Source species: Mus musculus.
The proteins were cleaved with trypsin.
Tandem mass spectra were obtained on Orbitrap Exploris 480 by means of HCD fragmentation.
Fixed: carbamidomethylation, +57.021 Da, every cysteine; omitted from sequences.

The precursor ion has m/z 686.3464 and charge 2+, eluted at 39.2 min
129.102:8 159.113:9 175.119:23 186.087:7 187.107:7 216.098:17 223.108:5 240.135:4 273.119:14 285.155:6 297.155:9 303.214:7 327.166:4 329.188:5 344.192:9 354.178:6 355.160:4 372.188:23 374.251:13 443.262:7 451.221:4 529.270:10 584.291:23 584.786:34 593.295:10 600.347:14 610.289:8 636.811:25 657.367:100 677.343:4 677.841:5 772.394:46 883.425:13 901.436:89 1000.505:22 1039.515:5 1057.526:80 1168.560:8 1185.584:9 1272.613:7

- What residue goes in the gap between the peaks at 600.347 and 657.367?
  The residue mass of glycine (G) is 57.021, which matches the gap of 57.020.

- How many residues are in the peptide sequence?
  Peptide length = 13 residues.

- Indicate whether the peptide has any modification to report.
  None to report.

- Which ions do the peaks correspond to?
  y1 (175.119), y2 (303.214), y3 (374.251), y5 (600.347), y6 (657.367), y6 2+ (329.188), y7 (772.394), y8 (901.436), y8 2+ (451.221), y9 (1000.505), y10 (1057.526), y10 2+ (529.270), y11 (1185.584), y11 2+ (593.295), y12 (1272.613), y12 2+ (636.811), b2 (187.107), b4 (372.188), y8-H2O (883.425), y10-H2O (1039.515), y11-NH3 (1168.560), y11-H2O 2+ (584.291), y11-NH3 2+ (584.786), b3-H2O (297.155), b4-H2O (354.178), b4-NH3 (355.160), a2 (159.113), a4 (344.192), precursor-H2O 2+ (677.343), internal QG (186.087), internal SQ (216.098), internal SQG (273.119), internal QGV (285.155), precursor-H2O 2+ 13C (677.841)

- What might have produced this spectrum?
  VSQGVEDGPEAKR
How sure: 99%

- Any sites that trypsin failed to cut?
  1 missed, following K12.

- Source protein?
  SUMO-activating enzyme subunit 1 (Sae1, Q9R1T2), residues 188 to 200.